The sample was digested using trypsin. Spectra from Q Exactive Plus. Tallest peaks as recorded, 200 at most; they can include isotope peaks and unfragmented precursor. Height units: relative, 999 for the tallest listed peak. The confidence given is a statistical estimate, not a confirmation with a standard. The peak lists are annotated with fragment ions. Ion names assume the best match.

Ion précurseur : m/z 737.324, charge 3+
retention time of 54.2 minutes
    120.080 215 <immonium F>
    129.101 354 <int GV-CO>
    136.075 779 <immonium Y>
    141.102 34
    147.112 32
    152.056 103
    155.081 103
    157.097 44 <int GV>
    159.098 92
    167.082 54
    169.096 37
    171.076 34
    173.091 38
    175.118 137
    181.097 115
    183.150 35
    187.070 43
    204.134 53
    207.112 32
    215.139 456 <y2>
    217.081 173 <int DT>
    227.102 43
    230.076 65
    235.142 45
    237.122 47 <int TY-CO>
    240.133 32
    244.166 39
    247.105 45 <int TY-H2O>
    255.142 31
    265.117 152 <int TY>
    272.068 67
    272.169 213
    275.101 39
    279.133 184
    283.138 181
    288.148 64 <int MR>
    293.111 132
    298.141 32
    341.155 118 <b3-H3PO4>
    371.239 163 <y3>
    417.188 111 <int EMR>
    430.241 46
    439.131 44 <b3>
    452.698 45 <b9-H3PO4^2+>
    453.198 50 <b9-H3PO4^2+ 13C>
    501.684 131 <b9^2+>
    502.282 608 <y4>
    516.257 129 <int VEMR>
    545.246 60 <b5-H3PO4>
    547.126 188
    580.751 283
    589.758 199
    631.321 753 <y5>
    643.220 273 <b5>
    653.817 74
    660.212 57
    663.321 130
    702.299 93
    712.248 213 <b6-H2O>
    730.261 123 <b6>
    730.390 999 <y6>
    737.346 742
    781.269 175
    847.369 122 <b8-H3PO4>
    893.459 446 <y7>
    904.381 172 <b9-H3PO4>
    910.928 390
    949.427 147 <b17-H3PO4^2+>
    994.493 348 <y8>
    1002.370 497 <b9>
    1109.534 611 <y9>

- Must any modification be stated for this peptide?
  Yes, it bears phosphorylation on S3.

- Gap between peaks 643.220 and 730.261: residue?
  The gap equals 87.041 and corresponds to serine (S), which has a residue mass of 87.032.

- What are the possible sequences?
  {"RDS[Phospho]GFSSQGVDTYVEMRPV": 0.99}

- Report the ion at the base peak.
  m/z 730.390 is labelled y6, which refers to the last 6 residues (VEMRPV), charge 1+.

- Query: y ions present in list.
  y2, y3, y4, y5, y6, y7, y8 and y9.

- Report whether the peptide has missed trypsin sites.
  Cleavage was missed after R1, for a total of 1.

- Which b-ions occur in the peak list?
  b3, b5, b6 and b9.